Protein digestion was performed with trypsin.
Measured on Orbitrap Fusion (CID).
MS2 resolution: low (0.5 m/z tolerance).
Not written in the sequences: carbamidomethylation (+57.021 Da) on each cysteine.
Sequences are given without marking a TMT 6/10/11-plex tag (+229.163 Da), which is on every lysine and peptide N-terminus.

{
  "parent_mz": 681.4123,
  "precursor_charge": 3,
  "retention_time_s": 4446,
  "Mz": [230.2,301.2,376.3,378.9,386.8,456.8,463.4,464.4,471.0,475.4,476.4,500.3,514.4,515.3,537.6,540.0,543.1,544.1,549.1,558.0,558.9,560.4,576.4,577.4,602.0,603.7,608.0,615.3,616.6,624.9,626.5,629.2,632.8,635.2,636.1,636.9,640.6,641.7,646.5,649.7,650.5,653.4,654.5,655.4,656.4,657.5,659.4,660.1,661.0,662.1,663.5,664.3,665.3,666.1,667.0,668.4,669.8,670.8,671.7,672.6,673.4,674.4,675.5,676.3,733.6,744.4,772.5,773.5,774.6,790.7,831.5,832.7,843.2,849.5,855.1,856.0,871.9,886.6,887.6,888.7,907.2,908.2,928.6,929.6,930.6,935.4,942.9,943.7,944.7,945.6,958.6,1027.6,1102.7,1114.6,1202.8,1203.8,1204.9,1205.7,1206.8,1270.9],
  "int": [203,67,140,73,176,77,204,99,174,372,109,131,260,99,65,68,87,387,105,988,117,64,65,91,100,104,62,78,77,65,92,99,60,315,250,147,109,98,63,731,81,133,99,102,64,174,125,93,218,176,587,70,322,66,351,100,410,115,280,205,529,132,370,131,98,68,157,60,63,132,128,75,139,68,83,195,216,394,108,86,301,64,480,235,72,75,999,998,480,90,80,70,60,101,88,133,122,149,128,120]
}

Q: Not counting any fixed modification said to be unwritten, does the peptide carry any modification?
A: None.

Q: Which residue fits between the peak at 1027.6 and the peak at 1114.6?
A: Gap 87.0: serine (S), residue mass 87.0.

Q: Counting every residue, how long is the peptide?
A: Residue count: 15.

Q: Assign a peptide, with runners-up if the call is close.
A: AGGKPASSPGTPLSK
Probability correct: 0.99

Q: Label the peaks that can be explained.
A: 376.3: y(1), 463.4: y(2), 576.4: y(3), 673.4: y(4), 774.6: y(5), 831.5: y(6), 928.6: y(7), 1102.7: y(9), 1270.9: y(11), 843.2: y(13)++, 871.9: y(14)++, 301.2: b(1), 772.5: b(4), 386.8: b(4)++, 471.0: b(6)++, 1027.6: b(7), 514.4: b(7)++, 1114.6: b(8), 558.0: b(8)++, 635.2: b(10)++, 790.7: b(13)++, 655.4: y(4)-H2O, 549.1: b(8)-H2O++, 675.5: parent-H2O+++, 674.4: y(4) M+1, 773.5: b(4) M+1, 832.7: y(6) M+1, 929.6: y(7) M+1

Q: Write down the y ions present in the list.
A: y1, y2, y3, y4, y5, y6, y7, y9, y11, y13 and y14.

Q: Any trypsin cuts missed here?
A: Missed sites: 0.

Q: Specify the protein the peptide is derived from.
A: Ubiquitin carboxyl-terminal hydrolase 26 (USP26, Q9BXU7), residues 672 to 686.